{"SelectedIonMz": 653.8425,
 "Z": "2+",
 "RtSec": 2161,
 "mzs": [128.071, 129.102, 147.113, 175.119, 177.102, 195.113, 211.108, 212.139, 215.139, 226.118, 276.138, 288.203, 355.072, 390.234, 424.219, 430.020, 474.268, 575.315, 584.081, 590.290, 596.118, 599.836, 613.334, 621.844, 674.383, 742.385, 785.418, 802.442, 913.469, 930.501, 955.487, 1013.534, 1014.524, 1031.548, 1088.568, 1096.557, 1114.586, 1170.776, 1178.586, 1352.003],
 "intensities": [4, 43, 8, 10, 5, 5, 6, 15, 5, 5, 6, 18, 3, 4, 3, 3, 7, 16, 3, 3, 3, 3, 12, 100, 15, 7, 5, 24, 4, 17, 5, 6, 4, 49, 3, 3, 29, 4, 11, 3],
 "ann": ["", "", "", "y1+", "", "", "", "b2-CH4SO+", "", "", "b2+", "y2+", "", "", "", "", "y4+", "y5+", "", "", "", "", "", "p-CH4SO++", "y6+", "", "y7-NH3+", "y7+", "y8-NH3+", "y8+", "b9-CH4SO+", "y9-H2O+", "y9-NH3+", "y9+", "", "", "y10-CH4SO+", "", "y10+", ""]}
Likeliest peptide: KM(ox)TQQVTGELR [99%]
Modified residues: oxidation on M2; Monoisotopic mass: 1305.6711 Da; Error: -0.5 ppm; Matched intensity: 71%; Bond coverage: 9 of 10; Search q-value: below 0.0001; Protein: Bifunctional 3'-5' exonuclease/ATP-dependent helicase WRN (WRN, Q14191); Order taken from the database: G8-E9

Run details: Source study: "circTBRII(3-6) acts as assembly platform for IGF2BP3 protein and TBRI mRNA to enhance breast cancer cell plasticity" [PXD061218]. Organism(s): Homo sapiens. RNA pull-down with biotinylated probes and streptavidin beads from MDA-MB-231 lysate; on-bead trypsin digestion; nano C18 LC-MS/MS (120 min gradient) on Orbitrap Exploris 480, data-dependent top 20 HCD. The sample: strain: MDA-MB-231; material: cell lysate; extract: RNA pull-down with biotinylated antisense probe, on-bead tryptic digest. Protease: trypsin. Instrument = Orbitrap Exploris 480; fragmentation = HCD.